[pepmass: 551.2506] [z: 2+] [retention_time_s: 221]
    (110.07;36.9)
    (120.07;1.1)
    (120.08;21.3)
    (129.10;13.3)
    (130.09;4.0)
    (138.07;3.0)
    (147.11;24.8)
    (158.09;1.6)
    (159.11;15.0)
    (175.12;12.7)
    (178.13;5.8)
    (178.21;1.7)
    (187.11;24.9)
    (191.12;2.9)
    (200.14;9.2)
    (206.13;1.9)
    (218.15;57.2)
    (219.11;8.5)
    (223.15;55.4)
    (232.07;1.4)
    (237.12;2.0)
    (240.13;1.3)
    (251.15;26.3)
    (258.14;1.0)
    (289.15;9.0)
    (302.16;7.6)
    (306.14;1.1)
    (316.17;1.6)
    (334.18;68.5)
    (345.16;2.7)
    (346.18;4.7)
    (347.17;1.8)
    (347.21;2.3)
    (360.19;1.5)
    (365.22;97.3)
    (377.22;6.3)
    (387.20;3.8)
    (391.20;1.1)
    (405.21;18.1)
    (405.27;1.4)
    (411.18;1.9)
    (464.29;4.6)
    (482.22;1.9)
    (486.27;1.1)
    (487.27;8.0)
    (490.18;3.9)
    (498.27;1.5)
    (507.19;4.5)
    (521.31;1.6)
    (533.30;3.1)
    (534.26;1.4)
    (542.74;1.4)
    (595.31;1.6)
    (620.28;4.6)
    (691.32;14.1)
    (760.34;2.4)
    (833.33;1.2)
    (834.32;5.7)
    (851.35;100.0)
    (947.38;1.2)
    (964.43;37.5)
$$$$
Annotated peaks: 175.12 -> y1, 347.17 -> y3, 507.19 -> y4, 620.28 -> y5, 691.32 -> y6, 851.35 -> y7, 964.43 -> y8, 251.15 -> b2, 411.18 -> b3, 482.22 -> b4, 158.09 -> y1-NH3, 490.18 -> y4-NH3, 833.33 -> y7-H2O, 834.32 -> y7-NH3, 223.15 -> a2, 542.74 -> parent-NH3++, 232.07 -> int. C(cam)A, 345.16 -> int. IC(cam)A, 110.07 -> Imm-H
Peptide: HIC(cam)AIC(cam)GDR
Confidence in the match: confident
PTMs: carbamidomethylation on C3 and carbamidomethylation on C6 | Calculated mass: 1100.4855 Da | Measured neutral mass: 1100.487 Da

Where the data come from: The digest was prepared with trypsin. The instrument was Orbitrap Fusion Lumos.